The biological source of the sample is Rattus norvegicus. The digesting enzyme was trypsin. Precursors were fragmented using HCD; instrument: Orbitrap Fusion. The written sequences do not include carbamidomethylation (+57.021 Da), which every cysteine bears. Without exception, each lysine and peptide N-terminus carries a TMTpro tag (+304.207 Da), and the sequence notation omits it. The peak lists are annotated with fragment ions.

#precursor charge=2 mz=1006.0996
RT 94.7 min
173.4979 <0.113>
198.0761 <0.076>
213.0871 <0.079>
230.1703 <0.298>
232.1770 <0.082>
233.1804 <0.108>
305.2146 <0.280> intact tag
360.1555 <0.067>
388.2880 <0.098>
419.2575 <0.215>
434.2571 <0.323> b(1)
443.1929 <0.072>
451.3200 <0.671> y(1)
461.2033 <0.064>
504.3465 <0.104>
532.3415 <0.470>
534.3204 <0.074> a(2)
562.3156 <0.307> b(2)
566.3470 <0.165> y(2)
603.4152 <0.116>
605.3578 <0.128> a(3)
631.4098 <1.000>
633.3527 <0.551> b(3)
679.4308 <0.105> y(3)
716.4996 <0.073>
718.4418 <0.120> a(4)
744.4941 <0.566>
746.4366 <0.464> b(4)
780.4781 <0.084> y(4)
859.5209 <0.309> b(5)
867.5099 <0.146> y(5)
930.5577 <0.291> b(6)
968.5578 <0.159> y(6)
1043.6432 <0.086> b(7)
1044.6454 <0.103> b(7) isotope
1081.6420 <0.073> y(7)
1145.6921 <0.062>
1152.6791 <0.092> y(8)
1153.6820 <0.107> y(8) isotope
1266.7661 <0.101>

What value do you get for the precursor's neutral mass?
Computed: 2010.185 Da. Method: (m/z − 1.00728) × 2.

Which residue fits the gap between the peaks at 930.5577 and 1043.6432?
A gap of 113.0855 fits leucine or isoleucine (L/I), residue mass 113.0841.

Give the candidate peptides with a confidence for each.
EQAILALTSTLDK
ID confidence: 0.99
Next best: none in contention

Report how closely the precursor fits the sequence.
With a calculated m/z of 1006.1002, the error comes to -0.6 ppm.

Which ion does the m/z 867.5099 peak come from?
m/z 867.5099 is due to y(5), that is, the last 5 residues (STLDK), charge 1+.